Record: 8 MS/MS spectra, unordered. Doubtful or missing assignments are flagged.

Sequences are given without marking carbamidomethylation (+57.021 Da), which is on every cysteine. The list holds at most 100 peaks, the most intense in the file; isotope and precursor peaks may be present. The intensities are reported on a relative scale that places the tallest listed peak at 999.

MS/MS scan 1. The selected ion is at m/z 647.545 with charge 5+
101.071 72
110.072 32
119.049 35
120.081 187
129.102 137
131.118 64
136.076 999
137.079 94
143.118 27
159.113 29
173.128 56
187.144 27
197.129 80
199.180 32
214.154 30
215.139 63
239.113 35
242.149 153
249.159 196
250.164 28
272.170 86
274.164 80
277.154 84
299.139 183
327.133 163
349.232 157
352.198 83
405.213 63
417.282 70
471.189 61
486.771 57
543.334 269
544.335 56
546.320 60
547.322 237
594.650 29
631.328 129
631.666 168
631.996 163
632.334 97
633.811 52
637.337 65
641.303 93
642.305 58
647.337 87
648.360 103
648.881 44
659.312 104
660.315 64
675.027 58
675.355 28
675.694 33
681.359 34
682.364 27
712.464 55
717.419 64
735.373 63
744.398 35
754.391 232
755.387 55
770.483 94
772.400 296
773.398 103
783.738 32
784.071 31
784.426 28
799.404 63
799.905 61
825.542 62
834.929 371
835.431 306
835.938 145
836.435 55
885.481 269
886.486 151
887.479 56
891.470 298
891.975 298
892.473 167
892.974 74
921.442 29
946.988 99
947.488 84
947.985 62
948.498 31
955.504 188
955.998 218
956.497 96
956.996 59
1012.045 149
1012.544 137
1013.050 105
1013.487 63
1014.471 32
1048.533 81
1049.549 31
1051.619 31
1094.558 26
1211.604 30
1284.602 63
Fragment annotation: 101.071 imm. Q; 110.072 imm. H; 129.102 y1-H2O+; 136.076 imm. Y; 137.079 imm. Y 13C; 187.144 TL-CO internal; 197.129 TL-H2O internal; 214.154 LQ-CO internal; 215.139 TL internal; 239.113 b2+; 242.149 LQ internal; 249.159 LY-CO internal; 250.164 LY-CO internal 13C; 277.154 LY internal; 299.139 YY-CO internal; 327.133 YY internal; 352.198 b3+; 405.213 YLQ internal; 417.282 y4+; 486.771 y9++; 546.320 y5+; 594.650 y16+++; 637.337 y17+++; 641.303 b6-H2O+; 642.305 b6-H2O+ 13C; 659.312 b6+; 660.315 b6+ 13C; 675.027 y18+++; 735.373 y13++; 744.398 a7+; 754.391 b7-H2O+; 772.400 b7+; 773.398 b7+ 13C; 783.738 y20+++; 784.071 y20+++ 13C; 799.404 y14++; 799.905 y14++ 13C; 834.929 y15++; 835.431 y15++ 13C; 835.938 y15++ 13C2; 836.435 y15++ 13C3; 885.481 b8+; 886.486 b8+ 13C; 891.470 y16++; 891.975 y16++ 13C; 892.473 y16++ 13C2; 892.974 y16++ 13C3; 946.988 y17-NH3++; 947.488 y17-NH3++ 13C; 947.985 y17-NH3++ 13C2; 955.504 y17++; 955.998 y17++ 13C; 956.497 y17++ 13C2; 956.996 y17++ 13C3; 1012.045 y18++; 1012.544 y18++ 13C; 1013.050 y18++ 13C2; 1048.533 b9+; 1211.604 b10+
Assignment: THLYGSLLYYLQIAQRPDEPDTLEAAKK (prob. 99%)
Mods: none | Explained intensity: 71% | Bonds covered: 15 of 27

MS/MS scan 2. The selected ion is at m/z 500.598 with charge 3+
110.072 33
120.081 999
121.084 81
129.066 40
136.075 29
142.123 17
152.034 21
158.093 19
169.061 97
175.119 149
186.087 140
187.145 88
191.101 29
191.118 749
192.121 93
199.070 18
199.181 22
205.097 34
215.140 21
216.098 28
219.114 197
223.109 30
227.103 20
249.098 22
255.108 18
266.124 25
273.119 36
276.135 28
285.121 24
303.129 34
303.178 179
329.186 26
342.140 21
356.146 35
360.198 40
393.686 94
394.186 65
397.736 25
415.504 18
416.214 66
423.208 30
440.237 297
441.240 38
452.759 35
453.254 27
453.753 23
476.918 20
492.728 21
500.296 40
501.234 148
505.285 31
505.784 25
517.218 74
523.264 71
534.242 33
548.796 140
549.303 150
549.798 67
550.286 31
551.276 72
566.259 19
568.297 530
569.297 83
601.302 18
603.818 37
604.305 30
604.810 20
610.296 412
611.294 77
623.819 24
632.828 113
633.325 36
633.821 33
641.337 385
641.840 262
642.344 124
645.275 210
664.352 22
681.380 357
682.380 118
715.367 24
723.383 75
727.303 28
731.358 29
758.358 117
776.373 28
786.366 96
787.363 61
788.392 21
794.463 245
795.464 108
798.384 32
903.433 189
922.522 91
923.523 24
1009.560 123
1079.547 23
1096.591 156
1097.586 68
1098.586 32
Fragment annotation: 110.072 imm. H; 120.081 imm. F; 121.084 imm. F 13C; 158.093 y1-NH3+; 175.119 y1+; 186.087 GQ internal; 191.118 a2+; 192.121 a2+ 13C; 205.097 FG internal; 216.098 QS internal; 219.114 b2+; 255.108 GQS-H2O internal; 266.124 QH internal; 273.119 GQS internal; 276.135 b3+; 285.121 QSS-H2O internal; 303.129 QSS internal; 303.178 y2+; 394.186 QHQ internal; 397.736 y6++; 416.214 SSQL internal; 423.208 y3-NH3+; 440.237 y3+; 441.240 y3+ 13C; 453.254 y7-NH3++; 453.753 y7-NH3++ 13C; 476.918 y12+++; 505.285 y8++; 505.784 y8++ 13C; 548.796 y9++; 549.303 y9++ 13C; 550.286 y4-H2O+; 551.276 y4-NH3+; 568.297 y4+; 569.297 y4+ 13C; 603.818 y10-H2O++; 632.828 y11-NH3++; 633.325 y11-NH3++ 13C; 641.337 y11++; 641.840 y11++ 13C; 642.344 y11++ 13C2; 664.352 y5-NH3+; 681.380 y5+; 682.380 y5+ 13C; 794.463 y6+; 795.464 y6+ 13C; 922.522 y7+; 923.523 y7+ 13C; 1009.560 y8+; 1096.591 y9+; 1097.586 y9+ 13C; 1098.586 y9+ 13C2
Assignment: AFGQSSQLIQHQR (prob. 99%)
Mods: none | Explained intensity: 71% | Bonds covered: 12 of 12

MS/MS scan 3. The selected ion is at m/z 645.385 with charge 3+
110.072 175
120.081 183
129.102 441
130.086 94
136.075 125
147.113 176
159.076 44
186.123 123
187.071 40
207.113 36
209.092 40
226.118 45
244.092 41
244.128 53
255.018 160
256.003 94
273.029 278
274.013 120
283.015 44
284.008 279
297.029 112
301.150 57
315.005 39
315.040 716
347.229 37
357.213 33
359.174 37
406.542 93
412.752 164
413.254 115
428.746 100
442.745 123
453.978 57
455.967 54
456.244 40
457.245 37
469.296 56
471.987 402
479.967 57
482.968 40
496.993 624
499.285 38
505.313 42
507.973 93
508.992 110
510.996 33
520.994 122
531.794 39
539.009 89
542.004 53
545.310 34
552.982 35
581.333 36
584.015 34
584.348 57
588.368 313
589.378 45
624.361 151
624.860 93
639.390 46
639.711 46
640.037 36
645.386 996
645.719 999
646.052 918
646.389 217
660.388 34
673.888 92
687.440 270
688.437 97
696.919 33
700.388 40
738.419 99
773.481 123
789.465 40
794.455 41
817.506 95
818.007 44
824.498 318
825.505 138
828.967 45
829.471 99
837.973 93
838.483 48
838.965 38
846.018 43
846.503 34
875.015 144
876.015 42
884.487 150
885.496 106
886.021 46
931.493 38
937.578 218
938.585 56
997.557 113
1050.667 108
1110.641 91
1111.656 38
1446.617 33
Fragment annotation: 110.072 imm. H; 129.102 y1-H2O+; 130.086 y1-NH3+; 147.113 y1+; 186.123 b2+; 301.150 b3+; 347.229 y3+; 357.213 DKL internal; 412.752 y8++; 413.254 y8++ 13C; 442.745 b8++; 456.244 LDQV internal; 469.296 y9++; 499.285 b9++; 588.368 y6+; 624.361 b11++; 624.860 b11++ 13C; 639.390 y12++; 639.711 precursor-NH3+++; 645.386 precursor+++; 645.719 precursor+++ 13C; 646.052 precursor+++ 13C2; 646.389 precursor+++ 13C3; 673.888 b12++; 687.440 y7+; 688.437 y7+ 13C; 696.919 y13++; 794.455 b15++; 817.506 y15++; 818.007 y15++ 13C; 824.498 y8+; 825.505 y8+ 13C; 828.967 b16-H2O++; 829.471 b16-NH3++; 837.973 b16++; 875.015 y16++; 884.487 b8+; 885.496 b8+ 13C; 886.021 b17-NH3++; 937.578 y9+; 938.585 y9+ 13C; 997.557 b9+; 1050.667 y10+; 1110.641 b10+
Assignment: GKDKLDQVIIHVGALSLK (prob. 99%)
Mods: none | Explained intensity: 59% | Bonds covered: 12 of 17

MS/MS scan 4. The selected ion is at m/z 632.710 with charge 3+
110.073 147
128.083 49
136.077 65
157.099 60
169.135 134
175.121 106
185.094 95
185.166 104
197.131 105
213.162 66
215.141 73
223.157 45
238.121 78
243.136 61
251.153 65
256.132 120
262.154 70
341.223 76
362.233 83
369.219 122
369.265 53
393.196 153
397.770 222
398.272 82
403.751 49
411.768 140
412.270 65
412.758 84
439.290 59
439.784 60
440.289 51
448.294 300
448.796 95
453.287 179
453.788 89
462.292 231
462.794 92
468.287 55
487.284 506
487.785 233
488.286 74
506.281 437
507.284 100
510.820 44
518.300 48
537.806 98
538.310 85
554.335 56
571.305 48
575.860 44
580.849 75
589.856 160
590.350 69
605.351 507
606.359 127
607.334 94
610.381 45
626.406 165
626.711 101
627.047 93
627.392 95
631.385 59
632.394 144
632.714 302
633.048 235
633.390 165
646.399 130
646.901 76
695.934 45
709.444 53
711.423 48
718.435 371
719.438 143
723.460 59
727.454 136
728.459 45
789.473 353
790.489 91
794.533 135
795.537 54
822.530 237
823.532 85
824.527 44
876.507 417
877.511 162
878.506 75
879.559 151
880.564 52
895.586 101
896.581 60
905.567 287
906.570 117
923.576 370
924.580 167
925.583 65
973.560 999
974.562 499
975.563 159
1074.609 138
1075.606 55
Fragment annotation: 157.099 PS-CO internal; 169.135 PV-CO internal; 175.121 y1+; 185.094 PS internal; 185.166 a2+; 197.131 PV internal; 213.162 b2+; 238.121 PSA-H2O internal; 256.132 PSA internal; 262.154 y2+; 362.233 b6++; 369.219 PSAL internal; 369.265 b3+; 393.196 y3+; 411.768 b7++; 412.270 b7++ 13C; 453.287 b8-H2O++; 453.788 b8-H2O++ 13C; 462.292 b8++; 462.794 b8++ 13C; 468.287 PSALV internal; 487.284 y9++; 487.785 y9++ 13C; 488.286 y9++ 13C2; 506.281 y4+; 507.284 y4+ 13C; 510.820 b9++; 537.806 y10++; 538.310 y10++ 13C; 554.335 b10++; 580.849 b11-H2O++; 589.856 b11++; 605.351 y5+; 606.359 y5+ 13C; 626.406 b5+; 626.711 precursor-H2O+++; 627.047 precursor-H2O+++ 13C; 632.714 precursor+++; 633.048 precursor+++ 13C; 646.399 b12++; 646.901 b12++ 13C; 695.934 b13++; 718.435 y6+; 719.438 y6+ 13C; 723.460 b6+; 789.473 y7+; 794.533 a7+; 795.537 a7+ 13C; 822.530 b7+; 823.532 b7+ 13C; 876.507 y8+; 877.511 y8+ 13C; 895.586 a8+; 905.567 b8-H2O+; 906.570 b8-H2O+ 13C; 923.576 b8+; 924.580 b8+ 13C; 925.583 b8+ 13C2; 973.560 y9+; 974.562 y9+ 13C; 975.563 y9+ 13C2; 1074.609 y10+; 1075.606 y10+ 13C
Assignment: VLRKEPVTPSALVLMSR (prob. 90%)
Mods: none | Explained intensity: 77% | Bonds covered: 14 of 16

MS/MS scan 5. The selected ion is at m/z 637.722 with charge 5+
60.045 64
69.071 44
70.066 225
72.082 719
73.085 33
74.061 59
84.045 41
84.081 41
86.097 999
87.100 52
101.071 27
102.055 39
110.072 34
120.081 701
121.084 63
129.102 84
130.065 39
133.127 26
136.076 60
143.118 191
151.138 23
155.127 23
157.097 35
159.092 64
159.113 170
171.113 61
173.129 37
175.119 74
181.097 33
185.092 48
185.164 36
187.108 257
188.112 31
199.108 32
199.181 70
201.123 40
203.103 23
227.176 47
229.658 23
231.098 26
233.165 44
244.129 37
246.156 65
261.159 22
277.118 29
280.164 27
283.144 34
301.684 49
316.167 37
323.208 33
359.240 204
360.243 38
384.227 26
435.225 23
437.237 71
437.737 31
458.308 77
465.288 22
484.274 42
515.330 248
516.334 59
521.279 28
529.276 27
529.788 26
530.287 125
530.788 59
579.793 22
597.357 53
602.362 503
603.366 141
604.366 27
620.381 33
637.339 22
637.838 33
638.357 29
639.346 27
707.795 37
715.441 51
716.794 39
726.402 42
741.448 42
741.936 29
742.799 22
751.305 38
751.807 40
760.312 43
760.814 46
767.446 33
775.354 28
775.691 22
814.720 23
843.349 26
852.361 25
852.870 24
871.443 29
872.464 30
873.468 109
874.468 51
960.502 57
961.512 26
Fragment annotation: 60.045 imm. S; 70.066 imm. P; 72.082 imm. V; 73.085 imm. V 13C; 74.061 imm. T; 84.045 imm. E-H2O; 84.081 imm. K-NH3; 86.097 imm. L/I; 87.100 imm. L/I 13C; 101.071 imm. Q; 102.055 a1+; 120.081 imm. F; 121.084 imm. F 13C; 129.102 GV-CO internal; 157.097 GV internal; 159.092 imm. W; 171.113 PT-CO internal; 173.129 TV-CO internal; 175.119 y1+; 181.097 PT-H2O internal; 185.092 b3-H2O++; 199.108 PT internal; 201.123 TV internal; 229.658 y4++; 231.098 a2+; 233.165 FI-CO internal; 244.129 KD internal; 246.156 y2+; 261.159 FI internal; 301.684 y6++; 323.208 PPK internal; 359.240 y3+; 360.243 y3+ 13C; 458.308 y4+; 515.330 y5+; 516.334 y5+ 13C; 602.362 y6+; 603.366 y6+ 13C; 604.366 y6+ 13C2; 620.381 PPKPTV internal; 707.795 b11-H2O++; 715.441 y7+; 716.794 b11++; 741.448 y14++; 751.305 b12-H2O++; 751.807 b12-NH3++; 760.312 b12++; 760.814 b12++ 13C; 852.361 b14++; 852.870 b14++ 13C
Assignment: EEKDKDDQEWESPSPPKPTVFISGVIAR (prob. 90%)
Mods: none | Explained intensity: 70% | Bonds covered: 10 of 27

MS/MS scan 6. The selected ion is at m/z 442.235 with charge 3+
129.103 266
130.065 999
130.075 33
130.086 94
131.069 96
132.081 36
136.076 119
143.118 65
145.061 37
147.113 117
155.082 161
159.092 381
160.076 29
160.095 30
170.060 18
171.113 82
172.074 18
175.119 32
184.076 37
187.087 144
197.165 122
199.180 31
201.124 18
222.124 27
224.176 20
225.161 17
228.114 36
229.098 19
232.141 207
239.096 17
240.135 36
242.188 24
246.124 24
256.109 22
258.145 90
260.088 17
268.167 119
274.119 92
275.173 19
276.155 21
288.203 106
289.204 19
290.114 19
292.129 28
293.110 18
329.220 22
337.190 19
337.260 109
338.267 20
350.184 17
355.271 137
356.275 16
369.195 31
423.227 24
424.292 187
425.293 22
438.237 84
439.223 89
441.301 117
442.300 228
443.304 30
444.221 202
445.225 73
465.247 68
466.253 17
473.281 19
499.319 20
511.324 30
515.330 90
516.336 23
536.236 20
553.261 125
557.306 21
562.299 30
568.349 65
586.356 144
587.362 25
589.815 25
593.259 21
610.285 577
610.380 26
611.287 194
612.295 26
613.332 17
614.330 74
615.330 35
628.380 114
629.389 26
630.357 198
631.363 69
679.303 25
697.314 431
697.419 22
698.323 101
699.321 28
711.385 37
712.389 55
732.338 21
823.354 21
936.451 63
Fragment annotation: 129.103 y1-H2O+; 130.065 y2-NH3++; 130.086 y1-NH3+; 136.076 imm. Y; 145.061 SG internal; 147.113 y1+; 159.092 imm. W; 160.095 imm. W 13C; 172.074 GN internal; 201.124 IS internal; 224.176 b2-H2O+; 225.161 b2-NH3+; 242.188 b2+; 246.124 SW-CO internal; 256.109 SW-H2O internal; 258.145 y2-H2O+; 274.119 SW internal; 276.155 y2+; 337.260 b3-H2O+; 338.267 b3-H2O+ 13C; 355.271 b3+; 356.275 b3+ 13C; 424.292 b4-H2O+; 425.293 b4-H2O+ 13C; 439.223 y3+; 536.236 y4-NH3+; 553.261 y4+; 593.259 y5-NH3+; 610.285 y5+; 610.380 b5-H2O+; 611.287 y5+ 13C; 612.295 y5+ 13C2; 628.380 b5+; 629.389 b5+ 13C; 679.303 y6-H2O+; 697.314 y6+; 698.323 y6+ 13C; 699.321 y6+ 13C2
Assignment: KLISWSGNYQ[+0.9840]K (prob. 70%); or KLISWSGN[+0.9840]YQK (prob. 30%)
The site of the modification is ambiguous.

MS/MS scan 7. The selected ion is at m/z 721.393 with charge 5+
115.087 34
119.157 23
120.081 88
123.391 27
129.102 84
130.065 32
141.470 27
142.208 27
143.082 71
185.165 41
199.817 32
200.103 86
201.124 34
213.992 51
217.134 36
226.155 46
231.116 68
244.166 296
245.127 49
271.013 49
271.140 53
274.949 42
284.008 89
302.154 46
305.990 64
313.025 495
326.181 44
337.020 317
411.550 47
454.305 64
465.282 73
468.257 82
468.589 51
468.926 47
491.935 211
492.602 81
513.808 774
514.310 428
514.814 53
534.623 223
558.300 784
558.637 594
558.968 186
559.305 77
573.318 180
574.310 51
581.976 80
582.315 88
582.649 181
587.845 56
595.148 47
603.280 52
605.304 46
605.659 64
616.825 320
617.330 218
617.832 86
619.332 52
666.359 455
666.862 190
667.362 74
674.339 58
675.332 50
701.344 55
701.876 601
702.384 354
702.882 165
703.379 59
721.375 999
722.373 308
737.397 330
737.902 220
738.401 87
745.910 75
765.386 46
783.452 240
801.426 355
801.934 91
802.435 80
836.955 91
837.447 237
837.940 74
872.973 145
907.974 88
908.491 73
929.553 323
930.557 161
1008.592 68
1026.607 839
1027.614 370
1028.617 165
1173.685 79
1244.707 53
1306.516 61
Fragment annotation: 115.087 AA-CO internal; 120.081 imm. F; 129.102 y1-H2O+; 143.082 AA internal; 200.103 AQ internal; 201.124 TV internal; 217.134 b6+++; 226.155 y2-H2O+; 231.116 VM internal; 244.166 y2+; 245.127 FP internal; 271.140 AAQ internal; 302.154 VMA internal; 411.550 b12+++; 454.305 y4+; 465.282 y9++; 468.257 b14+++; 468.589 b14+++ 13C; 468.926 b14+++ 13C2; 491.935 b15+++; 513.808 y10++; 514.310 y10++ 13C; 514.814 y10++ 13C2; 534.623 b16+++; 558.300 b17+++; 558.637 b17+++ 13C; 558.968 b17+++ 13C2; 559.305 b17+++ 13C3; 573.318 y17+++; 581.976 b18+++; 582.315 b18+++ 13C; 582.649 b18+++ 13C2; 605.659 b19+++; 616.825 b12++; 617.330 b12++ 13C; 617.832 b12++ 13C2; 666.359 b13++; 666.862 b13++ 13C; 667.362 b13++ 13C2; 701.876 b14++; 702.384 b14++ 13C; 702.882 b14++ 13C2; 703.379 b14++ 13C3; 737.397 b15++; 737.902 b15++ 13C; 738.401 b15++ 13C2; 801.426 b16++; 801.934 b16++ 13C; 802.435 b16++ 13C2; 836.955 b17++; 907.974 b19++; 929.553 y9+; 930.557 y9+ 13C; 1026.607 y10+; 1027.614 y10+ 13C; 1028.617 y10+ 13C2; 1173.685 y11+; 1244.707 y12+
Assignment: IKAAQHQANQAAVAAQAAAAAATVMAFPPGALHPLPK (prob. 90%)
Mods: none | Explained intensity: 72% | Bonds covered: 16 of 36

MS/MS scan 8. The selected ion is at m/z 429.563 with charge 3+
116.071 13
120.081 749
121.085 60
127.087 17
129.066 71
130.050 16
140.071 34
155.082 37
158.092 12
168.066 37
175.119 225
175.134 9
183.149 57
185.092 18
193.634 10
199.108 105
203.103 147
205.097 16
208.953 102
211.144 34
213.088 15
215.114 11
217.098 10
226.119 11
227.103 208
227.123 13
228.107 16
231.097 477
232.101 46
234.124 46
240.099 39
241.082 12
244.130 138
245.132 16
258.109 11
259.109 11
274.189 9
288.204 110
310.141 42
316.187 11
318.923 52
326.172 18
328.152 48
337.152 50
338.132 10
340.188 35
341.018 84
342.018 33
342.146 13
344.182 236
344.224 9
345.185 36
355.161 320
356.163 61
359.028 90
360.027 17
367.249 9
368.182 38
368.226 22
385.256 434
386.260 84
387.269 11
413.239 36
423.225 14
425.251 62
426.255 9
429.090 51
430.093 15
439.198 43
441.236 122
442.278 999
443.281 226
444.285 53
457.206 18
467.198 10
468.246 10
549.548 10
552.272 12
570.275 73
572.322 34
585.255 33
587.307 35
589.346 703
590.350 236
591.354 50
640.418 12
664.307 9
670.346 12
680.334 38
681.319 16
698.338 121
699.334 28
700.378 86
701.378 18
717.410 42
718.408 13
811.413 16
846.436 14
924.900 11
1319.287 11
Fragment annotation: 120.081 imm. F; 121.085 imm. F 13C; 127.087 GP-CO internal; 155.082 GP internal; 158.092 y1-NH3+; 175.119 y1+; 183.149 IP-CO internal; 199.108 PE-CO internal; 203.103 a2+; 205.097 FG internal; 211.144 IP internal; 213.088 b2-H2O+; 227.103 PE internal; 228.107 PE internal 13C; 231.097 b2+; 232.101 b2+ 13C; 240.099 EQ-H2O internal; 258.109 EQ internal; 288.204 y2+; 316.187 a3+; 326.172 b3-H2O+; 337.152 PEQ-H2O internal; 340.188 EIP internal; 344.182 b3+; 345.185 b3+ 13C; 355.161 PEQ internal; 356.163 PEQ internal 13C; 367.249 y3-H2O+; 368.226 y3-NH3+; 385.256 y3+; 386.260 y3+ 13C; 413.239 a4+; 423.225 b4-H2O+; 425.251 y4-NH3+; 426.255 y4-NH3+ 13C; 441.236 b4+; 442.278 y4+; 443.281 y4+ 13C; 444.285 y4+ 13C2; 468.246 IPEQ internal; 552.272 b5-H2O+; 570.275 b5+; 572.322 y5-NH3+; 589.346 y5+; 590.350 y5+ 13C; 591.354 y5+ 13C2; 670.346 a6+; 698.338 b6+; 700.378 y6-NH3+; 701.378 y6-NH3+ 13C; 717.410 y6+; 718.408 y6+ 13C
Assignment: TEIPEQFGPIR (prob. 99%)
Mods: none | Explained intensity: 83% | Bonds covered: 9 of 10

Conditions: Sample source (organism): Homo sapiens. Proteolysis was carried out with trypsin. Fragmentation: HCD.